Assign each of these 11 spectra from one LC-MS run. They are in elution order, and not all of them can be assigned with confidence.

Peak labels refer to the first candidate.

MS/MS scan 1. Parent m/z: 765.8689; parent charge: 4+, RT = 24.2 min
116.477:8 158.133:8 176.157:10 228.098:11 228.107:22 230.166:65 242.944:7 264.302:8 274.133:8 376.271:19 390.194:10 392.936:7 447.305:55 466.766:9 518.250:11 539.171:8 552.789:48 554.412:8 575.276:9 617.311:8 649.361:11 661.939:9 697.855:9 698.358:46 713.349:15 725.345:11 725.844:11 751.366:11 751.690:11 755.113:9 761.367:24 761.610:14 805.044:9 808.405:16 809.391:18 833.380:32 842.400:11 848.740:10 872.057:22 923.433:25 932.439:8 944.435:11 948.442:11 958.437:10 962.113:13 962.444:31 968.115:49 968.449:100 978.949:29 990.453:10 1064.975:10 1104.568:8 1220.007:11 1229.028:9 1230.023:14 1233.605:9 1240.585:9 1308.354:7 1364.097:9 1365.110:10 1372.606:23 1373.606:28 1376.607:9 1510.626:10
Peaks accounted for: 230.166 intact tag, 376.271 y(1), 390.194 b(1), 447.305 y(2), 466.766 b(4)(2+), 518.250 b(2), 552.789 b(6)(2+), 575.276 b(3), 617.311 b(7)(2+), 649.361 y(4), 698.358 y(8)(2+), 713.349 b(13)(3+), 725.345 b(9)(2+), 725.844 b(9)(2+)+i, 751.366 b(14)(3+), 761.367 p-H2O(4+), 761.610 p-NH3(4+), 809.391 y(5), 833.380 b(11)(2+), 872.057 b(17)(3+), 923.433 y(6), 978.949 y(13)(2+), 1064.975 y(15)(2+), 1104.568 b(6), 1233.605 b(7)
Putative IDs: {"(+229.16)-C(+57.02)QGK(+229.16)GDESETDK(+229.16)N(+0.98)NC(+57.02)SN(+0.98)AK(+229.16)": "90%", "(+229.16)-C(+57.02)QGK(+229.16)GDESETDK(+229.16)NN(+0.98)C(+57.02)SN(+0.98)AK(+229.16)": "5%"}
Too few site-determining ions to place the modification firmly.
PTMs: a TMT 6/10/11-plex tag on the N-terminus, carbamidomethylation on C1, a TMT 6/10/11-plex tag on K4, a TMT 6/10/11-plex tag on K12, deamidation on N13, carbamidomethylation on C15, deamidation on N17 and a TMT 6/10/11-plex tag on K19
Chemical formula: C112[13C]16H210N30[15N]4O47S2
Matched intensity: 48%
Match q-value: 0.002
Protein's organism: Mus musculus

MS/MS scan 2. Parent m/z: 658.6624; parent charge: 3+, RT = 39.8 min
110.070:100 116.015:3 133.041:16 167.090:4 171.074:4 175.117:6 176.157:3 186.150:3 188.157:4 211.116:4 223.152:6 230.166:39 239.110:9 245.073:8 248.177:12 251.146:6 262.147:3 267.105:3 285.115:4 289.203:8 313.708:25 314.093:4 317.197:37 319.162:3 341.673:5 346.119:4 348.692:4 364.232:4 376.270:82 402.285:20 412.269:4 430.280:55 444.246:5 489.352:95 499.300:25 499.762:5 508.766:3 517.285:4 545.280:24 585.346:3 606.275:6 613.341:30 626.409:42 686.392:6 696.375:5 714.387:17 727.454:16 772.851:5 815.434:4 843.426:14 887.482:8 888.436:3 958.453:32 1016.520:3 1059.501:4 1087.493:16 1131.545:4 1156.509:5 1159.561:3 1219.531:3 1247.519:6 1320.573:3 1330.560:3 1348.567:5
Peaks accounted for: 110.070 imm. H, 133.041 imm. C(cam), 211.116 internal-TH-CO, 223.152 internal-HL-CO, 230.166 intact tag, 239.110 internal-TH, 245.073 internal-ED, 251.146 internal-HL, 267.105 internal-S(-18.01)NT-H2O, 285.115 internal-S(-18.01)NT, 289.203 a(1), 313.708 y(3)(2+), 317.197 b(1), 346.119 internal-TED, 364.232 y(4)(2+), 376.270 y(1), 402.285 a(2), 412.269 b(2)-H2O, 430.280 b(2), 444.246 y(5)(2+), 489.352 y(2), 499.300 b(3), 499.762 y(6)-H2O(2+), 508.766 y(6)(2+), 585.346 a(4), 613.341 b(4), 626.409 y(3), 686.392 a(5), 696.375 b(5)-H2O, 714.387 b(5), 727.454 y(4), 772.851 y(11)(2+), 815.434 a(6), 843.426 b(6), 887.482 y(5), 958.453 b(7), 1016.520 y(6), 1059.501 a(8), 1087.493 b(8), 1131.545 y(7), 1219.531 a(9), 1247.519 b(9), 1320.573 a(10), 1330.560 b(10)-H2O, 1348.567 b(10)
Putative IDs: {"(+229.16)-SLS(-18.01)NTEDEC(+57.02)THLK(+229.16)": "85%"}
PTMs: a TMT 6/10/11-plex tag on the N-terminus, dehydration on S3, carbamidomethylation on C9 and a TMT 6/10/11-plex tag on K13
Chemical formula: C77[13C]8H138N20[15N]2O29S
Matched intensity: 89%
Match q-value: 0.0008
Protein's organism: Mus musculus

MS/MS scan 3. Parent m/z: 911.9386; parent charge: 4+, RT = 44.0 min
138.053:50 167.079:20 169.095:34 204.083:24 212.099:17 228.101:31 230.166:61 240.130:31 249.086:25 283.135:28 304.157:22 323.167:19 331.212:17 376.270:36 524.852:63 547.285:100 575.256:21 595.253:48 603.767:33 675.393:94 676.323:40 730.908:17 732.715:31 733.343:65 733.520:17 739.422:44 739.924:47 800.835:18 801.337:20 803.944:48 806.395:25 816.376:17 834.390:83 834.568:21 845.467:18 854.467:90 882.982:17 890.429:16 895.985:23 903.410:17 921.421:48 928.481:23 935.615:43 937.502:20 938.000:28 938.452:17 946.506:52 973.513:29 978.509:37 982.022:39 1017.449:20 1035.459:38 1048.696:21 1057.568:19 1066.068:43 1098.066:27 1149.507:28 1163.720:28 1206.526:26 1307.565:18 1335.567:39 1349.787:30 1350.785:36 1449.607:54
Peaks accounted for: 169.095 internal-PA, 212.099 internal-NP, 230.166 intact tag, 240.130 internal-PAA, 249.086 internal-TM(+15.99), 283.135 internal-NPA, 331.212 b(1), 376.270 y(1), 524.852 y(5)(2+), 547.285 b(3), 675.393 y(8)(2+), 676.323 b(4), 730.908 y(9)-NH3(2+), 733.343 b(5), 733.520 y(2), 739.422 y(9)(2+), 739.924 y(9)(2+)+i, 803.944 y(10)(2+), 806.395 a(6), 816.376 b(6)-H2O, 834.390 b(6), 834.568 y(3), 845.467 y(11)-H2O(2+), 854.467 y(11)(2+), 903.410 b(7)-H2O, 921.421 b(7), 935.615 y(4), 946.506 y(13)-CH4SO(2+), 978.509 y(13)(2+), 1017.449 b(8)-H2O, 1035.459 b(8), 1048.696 y(5), 1066.068 y(16)-CH4SO(2+), 1098.066 y(16)(2+), 1149.507 b(9), 1163.720 y(6), 1206.526 b(10), 1307.565 a(11), 1335.567 b(11), 1349.787 y(8), 1350.785 y(8)+i, 1449.607 b(12)
Putative IDs: {"(+229.16)-TTDEGTSNNGENPAATM(+15.99)TEQGEDITTK(+229.16)K(+229.16) picked at isotope +1": "98%"}
PTMs: a TMT 6/10/11-plex tag on the N-terminus, oxidation on M17, a TMT 6/10/11-plex tag on K27 and a TMT 6/10/11-plex tag on K28
Chemical formula: C140[13C]12H250N37[15N]3O60S
Matched intensity: 74%
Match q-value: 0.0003
Protein's organism: Mus musculus

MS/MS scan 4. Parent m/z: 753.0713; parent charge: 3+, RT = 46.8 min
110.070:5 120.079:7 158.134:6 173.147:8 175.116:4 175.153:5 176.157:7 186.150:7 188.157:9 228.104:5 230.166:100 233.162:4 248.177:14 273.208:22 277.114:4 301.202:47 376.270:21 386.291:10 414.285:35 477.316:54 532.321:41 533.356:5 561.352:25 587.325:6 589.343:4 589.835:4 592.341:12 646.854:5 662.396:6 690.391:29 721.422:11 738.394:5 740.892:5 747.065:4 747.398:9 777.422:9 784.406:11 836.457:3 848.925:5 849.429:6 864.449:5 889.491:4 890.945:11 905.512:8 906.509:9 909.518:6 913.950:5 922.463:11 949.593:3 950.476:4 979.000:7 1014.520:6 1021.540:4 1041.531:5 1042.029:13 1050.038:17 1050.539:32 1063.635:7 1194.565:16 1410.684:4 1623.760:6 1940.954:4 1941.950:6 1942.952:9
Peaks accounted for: 120.079 imm. F, 230.166 intact tag, 273.208 a(1), 277.114 internal-FE, 301.202 b(1), 376.270 y(1), 386.291 a(2), 414.285 b(2), 477.316 y(2), 532.321 y(5)(2+), 533.356 a(3), 561.352 b(3), 587.325 internal-N(+0.98)NK(+229.16), 589.835 y(6)(2+), 592.341 y(3), 646.854 y(7)(2+), 662.396 a(4), 690.391 b(4), 740.892 y(9)(2+), 747.065 p-H2O(3+), 747.398 p-NH3(3+), 777.422 b(5), 784.406 y(10)(2+), 836.457 a(6), 848.925 y(11)(2+), 849.429 y(11)(2+)+i, 864.449 b(6), 890.945 b(12)(2+), 913.950 y(12)-NH3(2+), 922.463 y(12)(2+), 949.593 y(4), 979.000 y(13)(2+), 1063.635 y(5), 1194.565 b(9)
Putative IDs: {"(+229.16)-ALFESSTNN(+0.98)NK(+229.16)DTK(+229.16)": "95%"}
PTMs: a TMT 6/10/11-plex tag on the N-terminus, deamidation on N9, a TMT 6/10/11-plex tag on K11 and a TMT 6/10/11-plex tag on K14
Chemical formula: C89[13C]12H164N21[15N]3O33
Matched intensity: 71%
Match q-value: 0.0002
Protein's organism: Mus musculus

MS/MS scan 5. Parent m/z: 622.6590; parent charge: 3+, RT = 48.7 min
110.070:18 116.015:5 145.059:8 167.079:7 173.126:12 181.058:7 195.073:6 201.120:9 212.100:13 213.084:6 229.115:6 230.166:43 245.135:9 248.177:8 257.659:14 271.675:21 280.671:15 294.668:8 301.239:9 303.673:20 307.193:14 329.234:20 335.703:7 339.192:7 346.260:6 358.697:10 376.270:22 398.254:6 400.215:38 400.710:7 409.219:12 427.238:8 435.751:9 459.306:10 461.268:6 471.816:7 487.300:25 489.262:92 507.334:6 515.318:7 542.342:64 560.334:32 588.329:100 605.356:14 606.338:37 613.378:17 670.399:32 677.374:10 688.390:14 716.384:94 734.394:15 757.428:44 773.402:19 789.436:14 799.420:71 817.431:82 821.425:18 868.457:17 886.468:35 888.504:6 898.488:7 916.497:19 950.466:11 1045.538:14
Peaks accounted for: 145.059 internal-SG, 173.126 internal-TV-CO, 201.120 internal-TV, 229.115 internal-VE, 230.166 intact tag, 271.675 y(3)-CH4SO(2+), 294.668 y(3)-H2O(2+), 301.239 a(1), 303.673 y(3)(2+), 307.193 y(4)-CH4SO(2+), 329.234 b(1), 339.192 y(4)(2+), 358.697 y(5)-H2O(2+), 376.270 y(1), 459.306 y(2), 461.268 a(2), 489.262 b(2), 542.342 y(3)-CH4SO, 560.334 a(3), 588.329 b(3), 606.338 y(3), 613.378 y(4)-CH4SO, 670.399 y(5)-CH4SO, 677.374 y(4), 688.390 a(4), 716.384 b(4), 734.394 y(5), 757.428 y(6)-CH4SO, 789.436 a(5), 799.420 b(5)-H2O, 817.431 b(5), 821.425 y(6), 886.468 y(7)-CH4SO, 888.504 a(6), 898.488 b(6)-H2O, 916.497 b(6), 950.466 y(7), 1045.538 b(7)
Putative IDs: {"(+229.16)-VC(+57.02)VQTVESGAM(+15.99)T(-18.01)K(+229.16)": "90%"}
PTMs: a TMT 6/10/11-plex tag on the N-terminus, carbamidomethylation on C2, oxidation on M11, dehydration on T12 and a TMT 6/10/11-plex tag on K13
Chemical formula: C73[13C]8H138N18[15N]2O25S2
Matched intensity: 78%
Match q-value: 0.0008
Protein's organism: Mus musculus

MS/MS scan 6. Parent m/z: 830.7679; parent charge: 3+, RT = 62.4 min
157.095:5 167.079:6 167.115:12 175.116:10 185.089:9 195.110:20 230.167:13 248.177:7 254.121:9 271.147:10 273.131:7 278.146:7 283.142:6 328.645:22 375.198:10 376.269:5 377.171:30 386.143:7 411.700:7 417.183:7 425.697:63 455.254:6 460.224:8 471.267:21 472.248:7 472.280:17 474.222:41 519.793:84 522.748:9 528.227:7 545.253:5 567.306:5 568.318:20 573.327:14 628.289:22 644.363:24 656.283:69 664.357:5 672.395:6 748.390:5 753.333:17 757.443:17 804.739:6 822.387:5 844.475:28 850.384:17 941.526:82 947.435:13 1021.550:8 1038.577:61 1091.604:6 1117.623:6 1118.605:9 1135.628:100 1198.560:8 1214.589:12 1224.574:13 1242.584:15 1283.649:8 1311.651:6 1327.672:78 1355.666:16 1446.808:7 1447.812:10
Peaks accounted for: 157.095 internal-PS-CO, 167.079 internal-PS-H2O, 167.115 internal-PP-CO, 175.116 y(1), 185.089 internal-PS, 195.110 internal-PP, 254.121 b(2)-NH3, 271.147 b(2), 328.645 b(5)(2+), 377.171 b(6)(2+), 386.143 internal-PC(+57.02)Q, 417.183 b(7)-NH3(2+), 425.697 b(7)(2+), 455.254 y(4)-NH3, 471.267 y(9)(2+), 472.280 y(4), 474.222 b(8)(2+), 519.793 y(10)(2+), 522.748 b(9)(2+), 528.227 b(4), 567.306 internal-PPSLAT, 568.318 y(11)(2+), 573.327 y(5), 628.289 a(5), 644.363 y(6), 656.283 b(5), 753.333 b(6), 757.443 y(7), 822.387 a(7), 844.475 y(8), 850.384 b(7), 941.526 y(9), 947.435 b(8), 1021.550 y(10)-NH3, 1038.577 y(10), 1117.623 y(11)-H2O, 1118.605 y(11)-NH3, 1135.628 y(11), 1214.589 a(11), 1224.574 b(11)-H2O, 1242.584 b(11), 1327.672 a(12), 1355.666 b(12), 1446.808 y(14), 1447.812 y(14)+i
Putative IDs: {"NRPC(+57.02)QPPPPPTLPPPSLATPLSR": "99%"}
PTMs: carbamidomethylation on C4
Chemical formula: C111H180N32O31S
Matched intensity: 89%
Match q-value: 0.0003
Protein's organism: Mus musculus

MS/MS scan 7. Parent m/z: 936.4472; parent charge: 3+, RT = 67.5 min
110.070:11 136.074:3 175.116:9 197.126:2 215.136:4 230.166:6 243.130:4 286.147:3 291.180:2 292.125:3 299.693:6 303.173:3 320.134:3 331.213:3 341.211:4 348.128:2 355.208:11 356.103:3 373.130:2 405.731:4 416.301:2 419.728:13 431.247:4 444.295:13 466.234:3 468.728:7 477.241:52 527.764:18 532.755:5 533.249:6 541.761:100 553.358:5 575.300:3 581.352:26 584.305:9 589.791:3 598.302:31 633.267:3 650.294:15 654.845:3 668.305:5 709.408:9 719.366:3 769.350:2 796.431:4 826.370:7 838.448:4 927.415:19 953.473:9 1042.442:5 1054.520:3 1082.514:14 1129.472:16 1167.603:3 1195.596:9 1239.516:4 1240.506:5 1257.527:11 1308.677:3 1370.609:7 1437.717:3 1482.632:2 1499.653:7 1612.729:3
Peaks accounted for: 110.070 imm. H, 136.074 imm. Y, 175.116 y(1), 215.136 internal-EL-CO, 230.166 intact tag, 243.130 internal-EL, 286.147 y(2)-NH3, 291.180 b(3)(2+), 292.125 internal-YQ, 303.173 y(2), 331.213 b(1), 355.208 b(4)(2+), 373.130 internal-QED, 416.301 a(2), 419.728 b(5)(2+), 444.295 b(2), 466.234 y(3), 468.728 b(6)-NH3(2+), 477.241 b(6)(2+), 532.755 b(7)-H2O(2+), 533.249 b(7)-NH3(2+), 541.761 b(7)(2+), 553.358 a(3), 581.352 b(3), 589.791 b(8)-NH3(2+), 598.302 b(8)(2+), 650.294 y(4)-H2O, 654.845 b(9)(2+), 668.305 y(4), 709.408 b(4), 719.366 b(10)(2+), 769.350 y(5), 826.370 y(6), 838.448 b(5), 927.415 y(7), 953.473 b(6), 1042.442 y(8), 1054.520 a(7), 1082.514 b(7), 1129.472 y(9), 1167.603 a(8), 1195.596 b(8), 1239.516 y(10)-H2O, 1240.506 y(10)-NH3, 1257.527 y(10), 1308.677 b(9), 1370.609 y(11), 1437.717 b(10), 1482.632 y(12)-NH3, 1499.653 y(12), 1612.729 y(13)
Putative IDs: {"(+229.16)-TIHQEDELIEIQSDTGTW(+15.99)YQR": "90%"}
PTMs: a TMT 6/10/11-plex tag on the N-terminus and oxidation on W18
Chemical formula: C119[13C]4H188N31[15N]O43
Matched intensity: 88%
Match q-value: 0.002
Protein's organism: Mus musculus

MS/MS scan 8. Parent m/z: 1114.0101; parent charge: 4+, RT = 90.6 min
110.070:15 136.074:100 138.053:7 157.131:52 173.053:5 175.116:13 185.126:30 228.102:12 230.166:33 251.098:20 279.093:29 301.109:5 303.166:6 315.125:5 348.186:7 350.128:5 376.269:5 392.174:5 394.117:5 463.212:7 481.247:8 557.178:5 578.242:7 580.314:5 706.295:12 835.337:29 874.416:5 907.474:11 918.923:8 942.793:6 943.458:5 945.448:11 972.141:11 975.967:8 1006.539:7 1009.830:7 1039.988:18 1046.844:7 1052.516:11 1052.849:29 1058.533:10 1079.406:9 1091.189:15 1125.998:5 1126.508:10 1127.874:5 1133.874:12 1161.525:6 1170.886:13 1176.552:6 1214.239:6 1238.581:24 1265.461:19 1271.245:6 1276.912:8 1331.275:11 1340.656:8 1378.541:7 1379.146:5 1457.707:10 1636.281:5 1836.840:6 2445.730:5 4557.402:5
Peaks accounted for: 136.074 imm. Y, 157.131 a(2), 173.053 internal-DG, 175.116 y(1), 185.126 b(2), 230.166 intact tag, 251.098 internal-YD-CO, 279.093 internal-YD, 301.109 internal-DGQ, 315.125 internal-GQE, 348.186 b(3), 392.174 internal-LYD, 394.117 internal-DYD, 463.212 b(4), 557.178 internal-YDYD, 578.242 y(4), 706.295 y(5), 835.337 y(6), 918.923 y(13)(2+), 942.793 y(20)(3+), 1039.988 y(15)(2+), 1052.516 y(23)(3+), 1052.849 y(23)(3+)+i, 1079.406 y(8), 1161.525 y(18)(2+), 1176.552 y(26)(3+), 1265.461 y(10), 1378.541 y(11), 1836.840 y(13)
Putative IDs: {"ALYDYDGQEQDELSFK(+229.16)AGDELTK(+229.16)LGEEDEQGWC(+57.02)R": "90%"}
PTMs: a TMT 6/10/11-plex tag on K16, a TMT 6/10/11-plex tag on K23 and carbamidomethylation on C33
Chemical formula: C187[13C]8H292N46[15N]2O69S
Matched intensity: 63%
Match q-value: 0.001
Protein's organism: Mus musculus

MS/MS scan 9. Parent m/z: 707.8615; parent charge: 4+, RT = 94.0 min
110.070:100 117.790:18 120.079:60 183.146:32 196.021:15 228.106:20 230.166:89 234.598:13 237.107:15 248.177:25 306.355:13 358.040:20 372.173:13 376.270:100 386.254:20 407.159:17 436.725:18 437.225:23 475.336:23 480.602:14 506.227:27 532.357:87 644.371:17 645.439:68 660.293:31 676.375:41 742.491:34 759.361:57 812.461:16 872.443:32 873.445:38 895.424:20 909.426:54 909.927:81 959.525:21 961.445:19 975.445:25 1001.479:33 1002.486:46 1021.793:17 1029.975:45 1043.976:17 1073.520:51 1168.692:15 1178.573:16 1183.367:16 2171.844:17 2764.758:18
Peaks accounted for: 110.070 imm. H, 120.079 imm. F, 230.166 intact tag, 376.270 y(1), 475.336 y(2), 532.357 y(3), 645.439 y(4), 676.375 b(4), 742.491 y(5), 909.426 b(13)(2+), 909.927 b(13)(2+)+i
Putative IDs: {"(+229.16)-FGIEAFSDC(+57.02)LRYEMHPLGVK(+229.16) picked at isotope +1": "40%"}

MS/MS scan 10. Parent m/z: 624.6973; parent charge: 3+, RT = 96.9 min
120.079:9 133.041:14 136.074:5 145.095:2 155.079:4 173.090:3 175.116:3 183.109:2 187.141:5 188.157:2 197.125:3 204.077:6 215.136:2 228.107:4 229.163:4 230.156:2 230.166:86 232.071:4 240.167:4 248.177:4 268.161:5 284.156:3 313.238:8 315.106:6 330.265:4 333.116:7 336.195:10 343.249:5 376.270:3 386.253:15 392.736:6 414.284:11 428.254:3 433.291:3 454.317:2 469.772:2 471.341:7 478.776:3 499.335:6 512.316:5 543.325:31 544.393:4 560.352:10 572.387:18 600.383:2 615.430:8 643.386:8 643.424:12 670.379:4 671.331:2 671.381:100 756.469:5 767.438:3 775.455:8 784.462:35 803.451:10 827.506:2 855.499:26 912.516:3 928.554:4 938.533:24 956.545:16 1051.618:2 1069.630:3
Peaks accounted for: 133.041 imm. C(cam), 145.095 internal-AT-CO, 155.079 internal-AT(-18.01), 173.090 internal-AT, 187.141 internal-TL-CO, 197.125 internal-T(-18.01)L, 204.077 internal-C(+57.02)A-CO, 215.136 internal-TL, 230.166 intact tag, 232.071 internal-C(+57.02)A, 268.161 internal-AT(-18.01)L, 315.106 internal-C(+57.02)AT(-18.01), 343.249 b(1), 376.270 y(1), 414.284 b(2), 471.341 y(2)-H2O, 543.325 b(3), 572.387 y(3), 643.386 a(4), 643.424 y(4), 671.381 b(4), 756.469 a(5), 767.438 b(5)-NH3, 784.462 b(5), 803.451 y(5), 827.506 a(6), 855.499 b(6), 928.554 a(7), 938.533 b(7)-H2O, 956.545 b(7), 1051.618 b(8)-H2O, 1069.630 b(8)
Putative IDs: {"(+229.16)-LAEQIATLC(+57.02)AT(-18.01)LK(+229.16)": "40%"}

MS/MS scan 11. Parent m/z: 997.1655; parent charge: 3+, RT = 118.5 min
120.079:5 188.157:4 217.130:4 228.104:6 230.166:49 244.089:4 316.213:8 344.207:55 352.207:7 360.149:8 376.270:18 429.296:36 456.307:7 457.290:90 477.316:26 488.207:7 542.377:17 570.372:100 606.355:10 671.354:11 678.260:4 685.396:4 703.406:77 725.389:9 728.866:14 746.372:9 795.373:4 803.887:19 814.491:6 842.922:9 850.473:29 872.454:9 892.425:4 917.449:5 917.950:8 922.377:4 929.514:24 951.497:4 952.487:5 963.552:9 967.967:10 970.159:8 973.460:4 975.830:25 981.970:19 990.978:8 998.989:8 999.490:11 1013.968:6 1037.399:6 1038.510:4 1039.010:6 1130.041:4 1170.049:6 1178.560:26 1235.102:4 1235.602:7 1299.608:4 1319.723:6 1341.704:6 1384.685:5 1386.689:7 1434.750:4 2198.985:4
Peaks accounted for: 120.079 imm. F, 230.166 intact tag, 244.089 internal-DQ, 316.213 a(1), 344.207 b(1), 352.207 y(4)(2+), 360.149 internal-PFD, 376.270 y(1), 429.296 a(2), 457.290 b(2), 477.316 y(2), 488.207 internal-PFDQ, 542.377 a(3), 570.372 b(3), 606.355 y(3), 685.396 y(4)-H2O, 703.406 y(4), 728.866 y(10)(2+), 814.491 b(5), 842.922 y(12)(2+), 850.473 y(5), 929.514 b(6), 963.552 y(6), 975.830 p-CH4SO(3+), 1319.723 y(9)
Putative IDs: {"(+229.16)-NIIPFDQM(+15.99)TIDDLNEIFPETK(+229.16) + a sodium ion in place of a proton (+21.982 Da) (site open)": "90%"}
Protein's organism: Mus musculus

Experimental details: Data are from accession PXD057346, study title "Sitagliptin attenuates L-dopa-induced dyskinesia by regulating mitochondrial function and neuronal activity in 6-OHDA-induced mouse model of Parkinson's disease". The material is from Mus musculus. Proteins were subjected to digestion with trypsin. Spectra were acquired by HCD fragmentation; the instrument was Orbitrap Exploris 240.